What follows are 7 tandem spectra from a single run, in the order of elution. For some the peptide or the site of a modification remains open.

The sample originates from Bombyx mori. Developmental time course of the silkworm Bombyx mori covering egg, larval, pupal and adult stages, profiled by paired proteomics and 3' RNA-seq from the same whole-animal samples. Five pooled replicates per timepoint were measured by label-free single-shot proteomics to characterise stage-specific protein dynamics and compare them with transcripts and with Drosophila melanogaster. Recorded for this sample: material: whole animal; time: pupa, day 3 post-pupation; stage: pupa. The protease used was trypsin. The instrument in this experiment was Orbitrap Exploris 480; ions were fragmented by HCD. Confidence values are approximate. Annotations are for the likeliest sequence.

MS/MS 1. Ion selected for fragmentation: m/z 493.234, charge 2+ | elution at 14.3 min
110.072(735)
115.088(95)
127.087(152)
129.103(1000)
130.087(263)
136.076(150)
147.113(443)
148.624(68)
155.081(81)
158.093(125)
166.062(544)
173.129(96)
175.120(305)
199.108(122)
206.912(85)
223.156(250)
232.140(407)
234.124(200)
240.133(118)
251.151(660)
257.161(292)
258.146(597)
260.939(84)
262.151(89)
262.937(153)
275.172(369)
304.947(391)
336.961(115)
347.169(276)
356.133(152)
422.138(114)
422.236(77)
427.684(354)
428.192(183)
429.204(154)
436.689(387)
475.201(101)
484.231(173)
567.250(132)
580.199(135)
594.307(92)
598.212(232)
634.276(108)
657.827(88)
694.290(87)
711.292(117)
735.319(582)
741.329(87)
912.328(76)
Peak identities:
ion	m/z
y(1)-H2O	129.103
imm(H)	110.072
b(2)	251.151
y(2)-NH3	258.146
y(6)	735.319
y(1)	147.113
y(7)++	436.689
y(2)	275.172
y(7)-H2O++	427.684
y(2)-H2O	257.161
y(1)-NH3	130.087
a(2)	223.156
prec-H2O++	484.231
b(6)	711.292
y(5)	634.276
Shortlist: {"IHTEDDQK": "90%"}
Modified residues: none | Share of listed intensity explained: 54% | Protein: MD-2-related lipid-recognition protein 1 (732993, Q1HPS1) | Protein positions: 96-103 | Taxon: Bombyx mori | Precursor neutral mass: 984.453 Da

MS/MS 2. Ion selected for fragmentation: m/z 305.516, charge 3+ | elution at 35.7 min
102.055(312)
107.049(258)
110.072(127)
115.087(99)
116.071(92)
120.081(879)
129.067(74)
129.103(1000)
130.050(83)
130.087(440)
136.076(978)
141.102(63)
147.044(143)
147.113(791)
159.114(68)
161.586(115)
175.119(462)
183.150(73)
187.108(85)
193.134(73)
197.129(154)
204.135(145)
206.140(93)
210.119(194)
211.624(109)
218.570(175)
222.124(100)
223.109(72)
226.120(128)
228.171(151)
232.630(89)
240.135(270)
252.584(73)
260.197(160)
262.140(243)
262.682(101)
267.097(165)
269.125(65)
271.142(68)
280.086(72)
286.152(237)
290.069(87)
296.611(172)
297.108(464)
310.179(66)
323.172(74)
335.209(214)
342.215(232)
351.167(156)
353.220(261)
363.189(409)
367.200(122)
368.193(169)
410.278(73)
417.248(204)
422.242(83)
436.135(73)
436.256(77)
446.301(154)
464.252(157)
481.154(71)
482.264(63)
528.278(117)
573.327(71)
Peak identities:
ion	m/z
y(1)-H2O	129.103
y(1)	147.113
y(1)-NH3	130.087
y(3)	363.189
y(2)	262.140
b(3)	342.215
b(2)	228.171
b(4)-NH3++	211.624
b(4)-NH3	422.242
y(5)	573.327
Shortlist: {"VKNPLTDK": "80%"}
Precursor neutral mass: 913.526 Da

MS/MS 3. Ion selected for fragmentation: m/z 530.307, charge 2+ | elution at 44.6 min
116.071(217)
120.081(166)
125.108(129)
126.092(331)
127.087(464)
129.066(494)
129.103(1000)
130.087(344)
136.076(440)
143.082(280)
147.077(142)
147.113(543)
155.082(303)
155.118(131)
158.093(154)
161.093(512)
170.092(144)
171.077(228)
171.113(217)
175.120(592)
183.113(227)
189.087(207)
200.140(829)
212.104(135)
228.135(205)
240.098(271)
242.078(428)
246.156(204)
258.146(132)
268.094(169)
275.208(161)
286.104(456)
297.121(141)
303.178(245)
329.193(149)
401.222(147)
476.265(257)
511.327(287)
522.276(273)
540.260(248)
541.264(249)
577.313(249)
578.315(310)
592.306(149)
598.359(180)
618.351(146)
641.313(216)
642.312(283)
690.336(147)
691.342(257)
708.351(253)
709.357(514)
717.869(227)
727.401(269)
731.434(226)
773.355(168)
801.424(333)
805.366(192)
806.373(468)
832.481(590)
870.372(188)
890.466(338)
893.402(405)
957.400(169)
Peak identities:
ion	m/z
y(1)-H2O	129.103
a(2)	200.140
y(7)	832.481
y(1)	147.113
y(1)-NH3	130.087
y(6)	731.434
b(2)	228.135
y(2)	275.208
y(5)	618.351
Shortlist: {"NLTLDEVKK": "80%"}
Precursor neutral mass: 1058.599 Da

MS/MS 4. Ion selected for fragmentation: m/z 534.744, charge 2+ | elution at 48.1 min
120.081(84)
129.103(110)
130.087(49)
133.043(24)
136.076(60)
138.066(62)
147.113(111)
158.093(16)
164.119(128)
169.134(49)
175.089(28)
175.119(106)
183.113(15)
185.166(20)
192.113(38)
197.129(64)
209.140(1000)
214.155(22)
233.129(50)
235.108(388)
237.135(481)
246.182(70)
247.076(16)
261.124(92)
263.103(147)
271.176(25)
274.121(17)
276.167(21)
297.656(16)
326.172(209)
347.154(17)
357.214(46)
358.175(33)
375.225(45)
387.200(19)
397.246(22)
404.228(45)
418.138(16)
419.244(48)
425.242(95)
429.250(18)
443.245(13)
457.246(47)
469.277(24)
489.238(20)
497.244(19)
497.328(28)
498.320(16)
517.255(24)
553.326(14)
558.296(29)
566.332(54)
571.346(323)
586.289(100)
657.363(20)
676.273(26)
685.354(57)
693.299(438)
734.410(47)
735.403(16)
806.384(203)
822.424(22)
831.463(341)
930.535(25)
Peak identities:
ion	m/z
y(5)	693.299
a(2)	235.108
y(6)	806.384
b(2)	263.103
y(1)	175.119
imm(F)	120.081
y(3)	404.228
b(3)-H2O	358.175
y(5)-NH3	676.273
imm(C(cam))	133.043
y(2)	276.167
y(3)-NH3	387.200
y(5)++	347.154
y(1)-NH3	158.093
internal C[Carbamidomethyl]EQ	418.138
Shortlist: {"DFIC[Carbamidomethyl]EQTR": "85%"}
Modified residues: carbamidomethylation on C4 | Share of listed intensity explained: 27% | Precursor neutral mass: 1067.473 Da
Another precursor seems to contribute: HVPYPVEVK (2+, m/z 534.30): y(1) 147.113, b(2) 237.135, y(2) 246.182, y(3) 375.225, y(5) 571.346, y(6) 734.410, y(7) 831.463, y(8) 930.535

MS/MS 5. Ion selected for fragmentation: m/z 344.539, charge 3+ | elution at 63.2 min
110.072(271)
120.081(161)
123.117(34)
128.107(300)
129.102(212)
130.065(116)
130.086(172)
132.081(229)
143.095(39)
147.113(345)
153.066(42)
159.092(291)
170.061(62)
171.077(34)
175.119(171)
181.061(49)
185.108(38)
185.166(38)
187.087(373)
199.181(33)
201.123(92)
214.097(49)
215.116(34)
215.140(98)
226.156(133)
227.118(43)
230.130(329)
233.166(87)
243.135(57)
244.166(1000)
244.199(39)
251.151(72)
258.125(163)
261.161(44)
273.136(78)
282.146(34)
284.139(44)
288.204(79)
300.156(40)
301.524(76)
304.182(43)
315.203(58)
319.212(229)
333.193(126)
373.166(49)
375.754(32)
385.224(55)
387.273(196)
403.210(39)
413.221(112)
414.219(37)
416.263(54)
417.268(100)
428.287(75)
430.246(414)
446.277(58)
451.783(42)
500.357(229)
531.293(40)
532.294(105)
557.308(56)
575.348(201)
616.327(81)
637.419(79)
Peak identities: -
Shortlist: no reliable match
Precursor neutral mass: 1030.595 Da

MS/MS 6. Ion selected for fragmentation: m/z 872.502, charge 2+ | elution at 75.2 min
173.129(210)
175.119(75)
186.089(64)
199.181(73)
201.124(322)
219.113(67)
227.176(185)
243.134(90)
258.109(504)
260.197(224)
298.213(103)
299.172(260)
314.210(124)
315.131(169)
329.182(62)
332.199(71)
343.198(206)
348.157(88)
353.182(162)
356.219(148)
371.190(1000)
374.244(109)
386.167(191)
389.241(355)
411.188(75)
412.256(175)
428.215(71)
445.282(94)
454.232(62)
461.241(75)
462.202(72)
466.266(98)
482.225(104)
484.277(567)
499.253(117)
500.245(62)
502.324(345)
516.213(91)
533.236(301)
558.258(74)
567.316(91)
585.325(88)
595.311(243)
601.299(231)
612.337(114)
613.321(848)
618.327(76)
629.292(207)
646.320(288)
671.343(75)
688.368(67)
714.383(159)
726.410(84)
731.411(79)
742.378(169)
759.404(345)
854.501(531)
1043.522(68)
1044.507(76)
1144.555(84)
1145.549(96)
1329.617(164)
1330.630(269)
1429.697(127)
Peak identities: -
Shortlist: no peptide assigned
Precursor neutral mass: 1742.989 Da

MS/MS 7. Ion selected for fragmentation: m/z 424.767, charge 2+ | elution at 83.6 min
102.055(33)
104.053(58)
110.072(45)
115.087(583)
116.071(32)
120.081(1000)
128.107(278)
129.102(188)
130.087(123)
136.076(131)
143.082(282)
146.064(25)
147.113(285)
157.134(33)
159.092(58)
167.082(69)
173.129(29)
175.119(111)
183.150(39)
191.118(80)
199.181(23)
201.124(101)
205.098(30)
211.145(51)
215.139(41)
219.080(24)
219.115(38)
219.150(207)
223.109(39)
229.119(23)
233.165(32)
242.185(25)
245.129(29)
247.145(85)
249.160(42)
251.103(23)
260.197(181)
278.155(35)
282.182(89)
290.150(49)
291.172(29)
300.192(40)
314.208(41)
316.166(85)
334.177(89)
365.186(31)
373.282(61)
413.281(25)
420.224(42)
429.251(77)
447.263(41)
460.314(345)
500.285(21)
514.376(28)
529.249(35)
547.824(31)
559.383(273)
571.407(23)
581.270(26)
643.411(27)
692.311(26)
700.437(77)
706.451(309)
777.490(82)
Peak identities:
ion	m/z
imm(F)	120.081
a(2)	115.087
y(4)	460.314
y(6)	706.451
y(1)	147.113
b(2)	143.082
y(5)	559.383
internal FV-CO	219.150
y(1)-H2O	129.102
y(2)	260.197
y(1)-NH3	130.087
internal SL	201.124
internal FVS	334.177
internal VSL-H2O	282.182
internal FV	247.145
internal FVS-H2O	316.166
y(7)	777.490
internal AF-CO	191.118
y(3)	373.282
b(3)	290.150
internal SLL	314.208
internal FVSL	447.263
internal VSL	300.192
internal AF	219.115
internal SL-CO	173.129
y(2)-H2O	242.185
Shortlist: {"AAFVSLLK": "99%"}
Modified residues: none | Share of listed intensity explained: 72% | Precursor neutral mass: 847.519 Da